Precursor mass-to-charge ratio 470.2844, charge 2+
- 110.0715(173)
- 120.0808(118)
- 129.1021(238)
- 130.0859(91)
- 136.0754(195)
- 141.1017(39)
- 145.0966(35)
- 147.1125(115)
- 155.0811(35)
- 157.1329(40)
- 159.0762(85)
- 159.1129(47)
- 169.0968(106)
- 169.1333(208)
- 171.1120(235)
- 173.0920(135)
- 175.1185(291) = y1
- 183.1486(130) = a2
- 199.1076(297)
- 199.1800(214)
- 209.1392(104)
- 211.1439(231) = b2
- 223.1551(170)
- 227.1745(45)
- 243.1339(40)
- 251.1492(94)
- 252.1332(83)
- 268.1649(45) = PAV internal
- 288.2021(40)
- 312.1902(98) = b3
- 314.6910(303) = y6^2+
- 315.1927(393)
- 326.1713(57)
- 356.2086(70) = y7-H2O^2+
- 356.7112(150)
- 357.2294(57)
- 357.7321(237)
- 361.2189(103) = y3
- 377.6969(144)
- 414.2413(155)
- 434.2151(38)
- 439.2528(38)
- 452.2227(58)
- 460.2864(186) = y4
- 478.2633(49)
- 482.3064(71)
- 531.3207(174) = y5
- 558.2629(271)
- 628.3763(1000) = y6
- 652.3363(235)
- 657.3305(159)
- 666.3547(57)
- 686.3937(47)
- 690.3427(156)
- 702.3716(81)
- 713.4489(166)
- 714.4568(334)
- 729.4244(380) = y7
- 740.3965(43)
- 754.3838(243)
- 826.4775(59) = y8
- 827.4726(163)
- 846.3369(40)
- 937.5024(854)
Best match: LPTPAVVSR
ID confidence: near certain
Modified residues: none; Precursor mass error: -0.7 ppm; Matched intensity: 30%; Cleavages seen: 7 of 8; Observed mass: 938.554 Da

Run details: Taxon: Drosophila melanogaster. Experimental condition: strain: w1118; material: sperm from seminal vesicles; time: 7 days old; medium: cornmeal medium. The protease used was trypsin. The instrument in this experiment was Q Exactive.